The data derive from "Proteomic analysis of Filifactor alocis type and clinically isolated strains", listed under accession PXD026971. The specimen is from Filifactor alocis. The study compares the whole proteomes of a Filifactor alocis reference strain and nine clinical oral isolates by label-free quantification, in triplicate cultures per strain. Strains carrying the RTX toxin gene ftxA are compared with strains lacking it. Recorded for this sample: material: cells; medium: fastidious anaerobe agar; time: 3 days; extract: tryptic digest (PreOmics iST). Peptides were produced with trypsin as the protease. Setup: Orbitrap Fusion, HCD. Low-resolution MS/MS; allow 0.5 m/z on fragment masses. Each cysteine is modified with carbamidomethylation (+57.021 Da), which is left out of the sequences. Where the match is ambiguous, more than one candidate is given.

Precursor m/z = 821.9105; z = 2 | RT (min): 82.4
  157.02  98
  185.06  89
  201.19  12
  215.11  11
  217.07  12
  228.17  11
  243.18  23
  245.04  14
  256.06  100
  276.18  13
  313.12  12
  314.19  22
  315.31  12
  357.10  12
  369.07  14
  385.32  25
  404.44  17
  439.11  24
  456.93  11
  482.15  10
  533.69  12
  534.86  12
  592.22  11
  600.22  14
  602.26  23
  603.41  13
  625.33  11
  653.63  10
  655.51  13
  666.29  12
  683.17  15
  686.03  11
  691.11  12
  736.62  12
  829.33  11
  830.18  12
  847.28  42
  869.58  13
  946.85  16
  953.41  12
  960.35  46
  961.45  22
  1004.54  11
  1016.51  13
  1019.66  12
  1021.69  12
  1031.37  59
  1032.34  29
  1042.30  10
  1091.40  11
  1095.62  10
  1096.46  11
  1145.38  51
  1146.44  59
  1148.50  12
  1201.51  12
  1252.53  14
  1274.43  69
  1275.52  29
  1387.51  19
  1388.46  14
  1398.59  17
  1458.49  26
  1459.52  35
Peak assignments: 157.02 is a2; 185.06 is b2; 228.17 is a3; 256.06 is b3; 276.18 is y2; 369.07 is b4; 439.11 is y3; 602.26 is y4; 666.29 is b7-NH3; 683.17 is b7; 829.33 is y6-H2O; 847.28 is y6; 960.35 is y7; 961.45 is y7 M+1; 1031.37 is y8; 1032.34 is y8 M+1; 1145.38 is y9; 1274.43 is y10; 1275.52 is y10 M+1; 1387.51 is y11; 1388.46 is y11 M+1; 1458.49 is y12
Match: AIALENALNMYYEK
How sure: confident
PTMs: none; Calculated monoisotopic mass: 1641.8072 Da; Precursor mass error: -0.5 ppm; Explained intensity: 57%; Backbone bonds with an ion: 10 of 13; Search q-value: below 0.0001